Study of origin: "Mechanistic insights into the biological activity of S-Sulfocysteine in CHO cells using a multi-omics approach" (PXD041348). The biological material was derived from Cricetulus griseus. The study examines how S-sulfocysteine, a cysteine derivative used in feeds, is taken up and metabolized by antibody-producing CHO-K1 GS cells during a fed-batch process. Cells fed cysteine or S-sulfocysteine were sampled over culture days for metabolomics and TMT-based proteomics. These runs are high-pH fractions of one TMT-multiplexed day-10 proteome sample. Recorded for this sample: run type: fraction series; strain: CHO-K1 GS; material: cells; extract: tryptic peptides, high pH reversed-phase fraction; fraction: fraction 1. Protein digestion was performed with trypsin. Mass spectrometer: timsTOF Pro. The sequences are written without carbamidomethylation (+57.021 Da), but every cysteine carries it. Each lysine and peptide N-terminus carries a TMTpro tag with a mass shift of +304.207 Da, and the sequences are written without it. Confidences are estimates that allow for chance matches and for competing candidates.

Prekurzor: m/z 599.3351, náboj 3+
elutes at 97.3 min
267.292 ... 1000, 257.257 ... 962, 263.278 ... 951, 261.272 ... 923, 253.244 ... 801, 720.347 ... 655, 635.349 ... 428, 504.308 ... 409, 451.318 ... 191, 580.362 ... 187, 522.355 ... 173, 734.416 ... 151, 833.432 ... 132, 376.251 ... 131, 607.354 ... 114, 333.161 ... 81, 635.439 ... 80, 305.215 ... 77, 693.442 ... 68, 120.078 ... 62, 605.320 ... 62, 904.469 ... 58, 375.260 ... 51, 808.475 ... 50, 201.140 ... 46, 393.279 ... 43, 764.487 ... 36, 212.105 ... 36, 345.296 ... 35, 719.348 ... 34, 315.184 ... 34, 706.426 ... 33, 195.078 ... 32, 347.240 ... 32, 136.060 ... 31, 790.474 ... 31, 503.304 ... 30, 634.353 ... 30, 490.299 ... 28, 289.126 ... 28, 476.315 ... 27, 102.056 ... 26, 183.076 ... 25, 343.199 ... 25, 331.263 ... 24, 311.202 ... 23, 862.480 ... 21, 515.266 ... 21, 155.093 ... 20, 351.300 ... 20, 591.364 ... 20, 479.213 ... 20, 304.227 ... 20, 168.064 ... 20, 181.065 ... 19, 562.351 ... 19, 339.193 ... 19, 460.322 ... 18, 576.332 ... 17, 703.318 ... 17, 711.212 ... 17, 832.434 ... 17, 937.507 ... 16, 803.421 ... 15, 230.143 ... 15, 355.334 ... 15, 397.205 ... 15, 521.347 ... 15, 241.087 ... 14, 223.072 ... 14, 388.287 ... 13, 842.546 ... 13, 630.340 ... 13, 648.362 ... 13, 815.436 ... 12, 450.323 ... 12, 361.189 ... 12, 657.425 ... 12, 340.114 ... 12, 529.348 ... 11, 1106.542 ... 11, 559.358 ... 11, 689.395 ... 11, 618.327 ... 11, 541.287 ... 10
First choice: ANDDIAQEIAK
P(correct): 90%
Mods: only the fixed ones | Precursor mass error: -7.7 ppm | Intensity explained: 18% | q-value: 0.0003 | Stretches of unproven order: none
Marked peaks: 102.056 E immonium, 305.215 cleaved tag, 376.251 b1, 451.318 y1, 490.299 b2, 522.355 y2, 605.320 b3, 635.439 y3, 703.318 b4-17, 720.347 b4, 764.487 y4, 833.432 b5, 904.469 b6
Probable co-eluting peptide: AQMVQEDLEK, charge 3, m/z 600.33; its peaks: 504.308 b2, 580.362 y2, 635.349 b3, 693.442 y3, 734.416 b4, 808.475 y4, 862.480 b5, 1106.542 b7